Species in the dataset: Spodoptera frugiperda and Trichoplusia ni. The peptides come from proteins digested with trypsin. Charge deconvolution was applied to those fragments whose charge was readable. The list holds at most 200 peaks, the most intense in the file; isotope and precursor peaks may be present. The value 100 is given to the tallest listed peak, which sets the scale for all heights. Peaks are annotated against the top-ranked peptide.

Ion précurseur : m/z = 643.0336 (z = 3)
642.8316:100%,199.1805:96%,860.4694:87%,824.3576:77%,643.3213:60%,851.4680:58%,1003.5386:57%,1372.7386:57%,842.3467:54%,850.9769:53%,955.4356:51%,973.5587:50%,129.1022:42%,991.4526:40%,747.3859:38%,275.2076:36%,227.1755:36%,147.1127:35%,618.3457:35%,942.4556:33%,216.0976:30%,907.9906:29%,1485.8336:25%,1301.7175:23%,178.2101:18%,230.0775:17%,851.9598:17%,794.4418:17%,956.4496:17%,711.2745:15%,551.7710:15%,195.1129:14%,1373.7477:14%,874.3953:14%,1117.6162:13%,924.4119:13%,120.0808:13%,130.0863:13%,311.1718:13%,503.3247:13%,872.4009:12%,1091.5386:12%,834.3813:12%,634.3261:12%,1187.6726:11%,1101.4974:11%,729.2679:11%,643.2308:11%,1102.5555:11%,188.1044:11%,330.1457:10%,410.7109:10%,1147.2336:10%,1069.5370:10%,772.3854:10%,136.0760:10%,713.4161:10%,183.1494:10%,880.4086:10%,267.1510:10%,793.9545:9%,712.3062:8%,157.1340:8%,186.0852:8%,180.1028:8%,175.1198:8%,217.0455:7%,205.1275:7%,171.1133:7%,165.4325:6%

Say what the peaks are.
199.18 a2, 1003.54 y8, 1372.74 y12, 850.98 y15++, 129.10 y1-H2O, 275.21 y2, 227.18 b2, 147.11 y1, 1485.83 y13, 1301.72 y11, 794.44 b8-NH3, 1373.75 y12 M+1, 130.09 y1-NH3, 1187.67 y10, 793.95 y14++

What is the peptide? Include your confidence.
ILNTIANAIDNKEELKK
ID confidence: confident, 99%

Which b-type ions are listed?
b2.

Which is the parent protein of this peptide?
Sorting nexin-29-like (LOC113504556, A0A7E5WPR7, Trichoplusia ni), residues 5 to 21.